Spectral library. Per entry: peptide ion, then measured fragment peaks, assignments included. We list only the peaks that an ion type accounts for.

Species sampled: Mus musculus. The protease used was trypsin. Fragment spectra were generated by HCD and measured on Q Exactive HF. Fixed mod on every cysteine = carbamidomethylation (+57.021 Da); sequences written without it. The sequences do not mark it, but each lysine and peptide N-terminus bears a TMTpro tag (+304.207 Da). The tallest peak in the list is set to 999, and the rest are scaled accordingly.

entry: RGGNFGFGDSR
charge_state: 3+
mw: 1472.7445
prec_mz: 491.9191
x: [120.081, 157.109, 158.093, 175.119, 177.102, 205.097, 231.162, 244.140, 245.125, 262.151, 305.215, 320.124, 360.152, 377.146, 377.178, 417.173, 434.200, 461.316, 520.779, 549.289, 581.269, 606.803, 621.263, 638.290]
relInt: [81, 20, 115, 149, 34, 16, 79, 50, 93, 999, 17, 15, 12, 13, 11, 11, 21, 15, 13, 10, 20, 62, 17, 98]
ion: ["immonium F", "y1-H2O", "y1-NH3", "y1", "int(FG-CO)", "int(FG)", "b1^2", "y2-H2O", "y2-NH3", "y2", "tag ion", "int(FGD)", "y3-NH3", "int(GFGD)", "y3", "y4-NH3", "y4", "b1", "b7^2", "b8^2", "y5", "b9^2", "y6-NH3", "y6"]
Conf.: 0.90